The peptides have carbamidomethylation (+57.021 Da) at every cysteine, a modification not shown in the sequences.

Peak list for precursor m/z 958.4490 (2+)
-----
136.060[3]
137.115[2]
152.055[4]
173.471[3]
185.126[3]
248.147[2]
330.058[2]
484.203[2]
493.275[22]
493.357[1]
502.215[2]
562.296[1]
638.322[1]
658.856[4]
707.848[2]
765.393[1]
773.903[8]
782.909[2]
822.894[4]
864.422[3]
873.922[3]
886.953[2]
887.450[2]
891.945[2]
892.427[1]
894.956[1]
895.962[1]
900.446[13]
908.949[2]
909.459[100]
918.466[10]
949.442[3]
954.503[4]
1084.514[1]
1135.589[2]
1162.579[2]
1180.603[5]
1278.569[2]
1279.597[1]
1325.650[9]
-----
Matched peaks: parent-H3PO4^2 at 909.459, y4 at 493.275, b12-H3PO4 at 1325.650, y13-H3PO4^2 at 773.903, y10-H3PO4 at 1180.603, y13^2 at 822.894, y11-H3PO4^2 at 658.856, y8-H3PO4 at 954.503, parent-H2O^2 at 949.442, y1 at 185.126, b8 at 864.422, y11^2 at 707.848, b5-H2O at 484.203, b5 at 502.215, y10 at 1278.569, y5-H3PO4 at 562.296, b6 at 638.322
Leading candidate: VGDTEK[Label:13C(6)15N(2)]PEPER[Label:13C(6)15N(4)]S[Phospho]PPNR[Label:13C(6)15N(4)]
How sure: very strong
Modifications: a heavy SILAC label on K6, a heavy SILAC label on R11, phosphorylation on S12 and a heavy SILAC label on R16; Mass error: +0.2 ppm; Observed mass: 1914.883 Da

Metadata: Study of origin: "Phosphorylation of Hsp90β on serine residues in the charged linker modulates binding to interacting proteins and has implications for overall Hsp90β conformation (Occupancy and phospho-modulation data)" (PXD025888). Origin (species): Homo sapiens. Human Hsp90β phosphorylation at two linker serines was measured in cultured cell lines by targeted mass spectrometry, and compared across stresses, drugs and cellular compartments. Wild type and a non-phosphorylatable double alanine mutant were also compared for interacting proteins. For these measurements the instrument was Orbitrap Fusion.